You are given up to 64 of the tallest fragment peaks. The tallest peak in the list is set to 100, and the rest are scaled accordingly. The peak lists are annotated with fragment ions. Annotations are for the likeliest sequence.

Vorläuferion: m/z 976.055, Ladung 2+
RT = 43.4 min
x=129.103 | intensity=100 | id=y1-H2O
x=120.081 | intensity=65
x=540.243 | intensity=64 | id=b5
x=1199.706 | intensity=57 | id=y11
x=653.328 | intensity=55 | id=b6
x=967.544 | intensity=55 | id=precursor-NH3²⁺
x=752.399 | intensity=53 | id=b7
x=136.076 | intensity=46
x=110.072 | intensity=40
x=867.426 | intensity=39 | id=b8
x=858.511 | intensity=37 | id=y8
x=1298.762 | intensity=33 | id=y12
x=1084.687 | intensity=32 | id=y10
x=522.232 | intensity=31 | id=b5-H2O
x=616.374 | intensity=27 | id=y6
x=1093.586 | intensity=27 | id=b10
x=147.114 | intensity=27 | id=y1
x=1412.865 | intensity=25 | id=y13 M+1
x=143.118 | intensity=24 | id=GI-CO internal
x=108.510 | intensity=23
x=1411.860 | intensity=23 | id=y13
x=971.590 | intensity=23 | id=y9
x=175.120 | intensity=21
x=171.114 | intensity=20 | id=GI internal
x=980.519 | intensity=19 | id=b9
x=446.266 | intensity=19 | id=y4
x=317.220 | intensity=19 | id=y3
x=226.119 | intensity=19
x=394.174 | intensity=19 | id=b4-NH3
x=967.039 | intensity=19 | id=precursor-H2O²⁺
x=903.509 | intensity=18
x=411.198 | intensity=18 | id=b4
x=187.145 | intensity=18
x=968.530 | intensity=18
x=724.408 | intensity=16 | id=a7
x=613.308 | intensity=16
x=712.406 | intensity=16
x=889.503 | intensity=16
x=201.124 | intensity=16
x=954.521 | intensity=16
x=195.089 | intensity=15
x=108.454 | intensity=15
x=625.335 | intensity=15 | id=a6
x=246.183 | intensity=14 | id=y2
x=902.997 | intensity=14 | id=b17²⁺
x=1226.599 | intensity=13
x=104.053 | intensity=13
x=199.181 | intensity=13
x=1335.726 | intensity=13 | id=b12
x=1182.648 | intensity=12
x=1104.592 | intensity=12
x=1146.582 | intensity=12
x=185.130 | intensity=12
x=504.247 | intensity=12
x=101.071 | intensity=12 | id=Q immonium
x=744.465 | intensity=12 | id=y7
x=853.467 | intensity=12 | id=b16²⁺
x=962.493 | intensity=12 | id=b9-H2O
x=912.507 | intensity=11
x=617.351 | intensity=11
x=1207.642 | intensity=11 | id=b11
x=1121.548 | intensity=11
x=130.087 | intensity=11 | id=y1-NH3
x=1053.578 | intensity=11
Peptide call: [Gln->pyro-Glu]-QGNKELVDLINKGIEAVK
Probability correct: 0.99
Alternative assignments: none close
Chemical formula: C86H147N23O28
Theoretical neutral mass: 1950.0786 Da
Explained intensity: 66%
Backbone bonds with an ion: 13 of 17
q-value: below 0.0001
From protein: Amino acid ABC transporter, periplasmic amino acid-binding protein (DVU_1238, Q72CP5)
Organism: Nitratidesulfovibrio vulgaris
Measured neutral mass: 1950.095 Da
Residues whose order the peaks leave open: Q1-K4, G13-I14

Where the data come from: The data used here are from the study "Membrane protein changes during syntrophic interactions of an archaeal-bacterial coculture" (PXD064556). Organisms in this study: Nitratidesulfovibrio vulgaris str. Hildenborough and Methanococcus maripaludis S2. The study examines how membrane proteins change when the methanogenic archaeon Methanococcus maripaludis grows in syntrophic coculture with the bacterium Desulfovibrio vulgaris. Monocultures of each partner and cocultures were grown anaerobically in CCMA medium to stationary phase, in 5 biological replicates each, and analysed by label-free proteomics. Digestion protease: trypsin. For these measurements the instrument was Orbitrap Exploris 480 and fragmentation was done by HCD.